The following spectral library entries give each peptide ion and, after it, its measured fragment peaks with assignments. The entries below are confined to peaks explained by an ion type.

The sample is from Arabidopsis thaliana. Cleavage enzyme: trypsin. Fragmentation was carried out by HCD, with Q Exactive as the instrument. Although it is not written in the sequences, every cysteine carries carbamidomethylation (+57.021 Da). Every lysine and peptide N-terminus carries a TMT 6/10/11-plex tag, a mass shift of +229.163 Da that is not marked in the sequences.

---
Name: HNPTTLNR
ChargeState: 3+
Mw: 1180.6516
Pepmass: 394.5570
data:
- [367.229, 999, "b1"]
- [503.293, 821, "y4"]
- [481.272, 722, "b2"]
- [230.170, 717, "cleaved tag"]
- [604.341, 532, "y5"]
- [339.234, 317, "a1"]
- [241.139, 311, "b2^2"]
- [175.119, 304, "y1"]
- [402.245, 298, "y3"]
- [272.135, 289, "y2-NH3"]
- [701.394, 266, "y6"]
- [289.161, 221, "y2"]
- [453.277, 187, "a2"]
- [184.118, 169, "b1^2"]
- [683.382, 81, "y6-H2O"]
- [158.092, 71, "y1-NH3"]
- [486.266, 67, "y4-NH3"]
- [586.329, 63, "y5-H2O"]
- [560.314, 61, "b3-H2O"]
Probability: 99%

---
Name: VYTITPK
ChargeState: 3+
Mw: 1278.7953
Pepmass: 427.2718
data:
- [473.328, 999, "y2"]
- [593.349, 855, "b3"]
- [376.275, 526, "y1"]
- [492.302, 400, "b2"]
- [237.168, 340, "y2^2"]
- [575.337, 296, "b3-H2O"]
- [230.170, 276, "cleaved tag"]
- [329.238, 252, "b1"]
- [706.433, 175, "b4"]
- [565.354, 135, "a3"]
- [301.243, 102, "a1"]
- [574.377, 85, "y3"]
- [678.438, 77, "a4"]
- [688.423, 75, "b4-H2O"]
- [464.307, 44, "a2"]
- [136.075, 35, "Imm-Y"]
- [556.366, 17, "y3-H2O"]
- [287.692, 16, "y3^2"]
- [807.481, 15, "b5"]
- [215.139, 15, "TI internal"]
Probability: 99%

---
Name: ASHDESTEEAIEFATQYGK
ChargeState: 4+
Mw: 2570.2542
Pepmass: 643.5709
data:
- [433.297, 999, "y2"]
- [608.270, 938, "b9^2"]
- [596.360, 892, "y3"]
- [764.851, 580, "b12^2"]
- [120.081, 559, "Imm-F"]
- [543.749, 329, "b8^2"]
- [136.075, 327, "Imm-Y"]
- [376.274, 325, "y1"]
- [724.417, 264, "y4"]
- [700.327, 230, "b11^2"]
- [825.472, 212, "y5"]
- [385.186, 189, "b5^2"]
- [230.171, 188, "cleaved tag"]
- [634.782, 186, "b10-H2O^2"]
- [534.740, 163, "b8-H2O^2"]
- [470.222, 151, "b7-H2O^2"]
- [707.397, 136, "y4-NH3"]
- [769.376, 121, "b5"]
- [320.665, 120, "b4^2"]
- [230.112, 110, "TQ internal"]
- [1286.573, 106, "b10"]
- [599.265, 105, "b9-H2O^2"]
- [110.070, 95, "Imm-H"]
- [428.700, 90, "b6^2"]
Probability: 99%

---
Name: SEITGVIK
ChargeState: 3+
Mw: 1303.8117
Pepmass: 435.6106
data:
- [376.275, 999, "y1"]
- [489.359, 880, "y2"]
- [446.244, 832, "b2"]
- [717.398, 699, "b5"]
- [559.328, 313, "b3"]
- [660.376, 221, "b4"]
- [230.170, 181, "cleaved tag"]
- [645.453, 145, "y4"]
- [418.249, 128, "a2"]
- [531.334, 121, "a3"]
- [699.387, 108, "b5-H2O"]
- [816.467, 81, "b6"]
- [788.472, 79, "a6"]
- [317.202, 74, "b1"]
- [642.365, 58, "b4-H2O"]
- [588.430, 55, "y3"]
- [689.403, 50, "a5"]
- [632.382, 36, "a4"]
- [245.183, 28, "y2^2"]
- [746.500, 21, "y5"]
- [159.076, 21, "TG internal"]
- [428.234, 19, "b2-H2O"]
- [359.249, 19, "y1-NH3"]
- [289.207, 18, "a1"]
Probability: 99%